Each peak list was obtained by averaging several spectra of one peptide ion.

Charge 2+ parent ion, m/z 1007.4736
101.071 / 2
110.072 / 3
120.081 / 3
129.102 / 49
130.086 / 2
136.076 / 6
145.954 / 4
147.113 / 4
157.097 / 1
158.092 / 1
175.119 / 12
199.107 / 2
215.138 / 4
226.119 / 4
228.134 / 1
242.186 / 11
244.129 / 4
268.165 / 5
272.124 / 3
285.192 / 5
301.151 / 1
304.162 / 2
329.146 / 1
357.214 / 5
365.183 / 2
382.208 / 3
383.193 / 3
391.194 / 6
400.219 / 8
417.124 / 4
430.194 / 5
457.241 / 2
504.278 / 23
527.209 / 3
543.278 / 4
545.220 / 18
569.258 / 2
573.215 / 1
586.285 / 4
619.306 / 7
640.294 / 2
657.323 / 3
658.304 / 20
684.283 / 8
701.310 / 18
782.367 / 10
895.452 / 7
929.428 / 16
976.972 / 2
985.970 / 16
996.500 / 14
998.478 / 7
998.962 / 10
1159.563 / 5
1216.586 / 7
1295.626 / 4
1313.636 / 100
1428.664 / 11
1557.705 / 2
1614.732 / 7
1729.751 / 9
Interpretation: [Carbamyl]-LKDGEDPGYTLYDLSER (99%)
Mods: carbamylation on the N-terminus; Bond coverage: 16 of 16; Residues whose order the peaks leave open: none
Fragment assignments: 129.102 is a1, 136.076 is Y immonium, 157.097 is b1, 158.092 is y1-17, 175.119 is y1, 215.138 is internal-TL, 244.129 is internal-KD, 268.165 is b2-17, 285.192 is b2, 301.151 is internal-KDG, 304.162 is y2, 382.208 is b3-18, 383.193 is b3-17, 391.194 is y3, 400.219 is b3, 417.124 is internal-DGED, 430.194 is internal-KDGE, 457.241 is b4, 504.278 is y4, 569.258 is b5-17, 586.285 is b5, 619.306 is y5, 657.323 is y11^2, 684.283 is b6-17, 701.310 is b6, 782.367 is y6, 895.452 is y7, 929.428 is y16^2, 996.500 is y8, 998.478 is parent-18^2, 998.962 is parent-17^2, 1159.563 is y9, 1216.586 is y10, 1295.626 is y11-18, 1313.636 is y11, 1428.664 is y12, 1557.705 is y13, 1614.732 is y14, 1729.751 is y15

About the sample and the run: The sample was obtained from Escherichia coli. Ions fragmented via HCD.